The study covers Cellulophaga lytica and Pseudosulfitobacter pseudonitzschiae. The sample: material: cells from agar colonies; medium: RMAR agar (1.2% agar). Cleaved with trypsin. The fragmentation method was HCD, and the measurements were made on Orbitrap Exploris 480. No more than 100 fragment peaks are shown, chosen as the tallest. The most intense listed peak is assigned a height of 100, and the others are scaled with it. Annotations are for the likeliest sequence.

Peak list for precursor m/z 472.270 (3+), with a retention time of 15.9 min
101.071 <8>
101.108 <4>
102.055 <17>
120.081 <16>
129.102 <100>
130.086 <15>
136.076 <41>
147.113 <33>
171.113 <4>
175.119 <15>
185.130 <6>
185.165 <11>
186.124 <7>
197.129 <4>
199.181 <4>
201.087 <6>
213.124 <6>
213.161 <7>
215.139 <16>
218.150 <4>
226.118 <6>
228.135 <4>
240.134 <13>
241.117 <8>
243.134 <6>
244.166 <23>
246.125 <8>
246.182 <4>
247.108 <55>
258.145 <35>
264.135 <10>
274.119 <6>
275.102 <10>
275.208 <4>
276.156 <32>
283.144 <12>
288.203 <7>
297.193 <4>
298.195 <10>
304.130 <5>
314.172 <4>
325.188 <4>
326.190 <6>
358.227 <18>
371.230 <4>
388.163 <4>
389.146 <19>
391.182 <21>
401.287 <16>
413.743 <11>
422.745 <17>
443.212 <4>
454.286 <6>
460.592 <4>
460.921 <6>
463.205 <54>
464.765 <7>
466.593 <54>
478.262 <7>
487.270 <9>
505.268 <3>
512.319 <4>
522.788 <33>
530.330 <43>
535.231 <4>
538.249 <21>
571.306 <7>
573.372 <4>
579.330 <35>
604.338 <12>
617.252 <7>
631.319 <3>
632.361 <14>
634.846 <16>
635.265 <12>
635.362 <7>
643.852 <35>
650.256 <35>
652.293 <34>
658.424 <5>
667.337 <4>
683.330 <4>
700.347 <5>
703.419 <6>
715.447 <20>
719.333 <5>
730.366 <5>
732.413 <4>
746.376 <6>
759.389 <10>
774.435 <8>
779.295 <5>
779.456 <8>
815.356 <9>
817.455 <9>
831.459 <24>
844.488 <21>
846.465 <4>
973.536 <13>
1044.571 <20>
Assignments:
a1: 101.108
imm(E): 102.055
y1: 175.119
b4-NH3²⁺: 213.124
b2-H2O: 240.134
b2-NH3: 241.117
b2: 258.145
y2: 288.203
internal-EIA: 314.172
y6²⁺: 358.227
b3: 371.230
y3: 401.287
y7-H2O²⁺: 413.743
y7²⁺: 422.745
internal-EIAE: 443.212
precursor-NH3³⁺: 466.593
y8-H2O²⁺: 478.262
y8²⁺: 487.270
y4-H2O: 512.319
y9²⁺: 522.788
y4: 530.330
b5: 571.306
y10²⁺: 579.330
y11-H2O²⁺: 634.846
y11²⁺: 643.852
y5: 658.424
b6-NH3: 683.330
b6: 700.347
y6: 715.447
y7: 844.488
y8: 973.536
y9: 1044.571
Rank 1: KEIAEEGKEILR
Conf.: very strong, 99%
Modified residues: none
Matched intensity: 37%
Cleavages seen: 11 of 11
Organism: Cellulophaga lytica
Precursor neutral mass: 1413.788 Da